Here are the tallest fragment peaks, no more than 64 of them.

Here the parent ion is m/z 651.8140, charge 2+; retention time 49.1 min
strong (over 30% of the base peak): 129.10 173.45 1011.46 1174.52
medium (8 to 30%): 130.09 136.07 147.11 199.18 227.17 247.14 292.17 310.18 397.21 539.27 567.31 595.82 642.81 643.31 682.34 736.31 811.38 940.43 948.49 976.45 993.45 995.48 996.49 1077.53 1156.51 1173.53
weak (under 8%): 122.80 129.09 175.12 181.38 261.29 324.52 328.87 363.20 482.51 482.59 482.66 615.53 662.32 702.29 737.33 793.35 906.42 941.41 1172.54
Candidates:
- KYAEEN[Deamidated]GISYK: almost certain, 99%
PTMs: deamidation on N6
Elemental formula: C58H87N13O21
Calculated monoisotopic mass: 1301.6139 Da
Precursor mass error: -0.4 ppm
Explained intensity: 60%
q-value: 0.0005
Ion assignments:
147.11,y(1)
310.18,y(2)
397.21,y(3)
567.31,y(5)
682.34,y(6)
811.38,y(7)
940.43,y(8)
1011.46,y(9)
1174.52,y(10)
292.17,b(2)
363.20,b(3)
736.31,b(6)
906.42,b(8)
993.45,b(9)
1156.51,b(10)
129.10,y(1)-H2O
130.09,y(1)-NH3
642.81,parent-H2O++
643.31,parent-NH3++
136.07,imm(Y)

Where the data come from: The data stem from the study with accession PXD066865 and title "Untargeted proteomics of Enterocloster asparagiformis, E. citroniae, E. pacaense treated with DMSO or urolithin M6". Conditions of this sample: material: cell lysate; treatment: vehicle (DMSO); time: 4 h. The peptides come from proteins digested with trypsin. MS instrument: Orbitrap Fusion.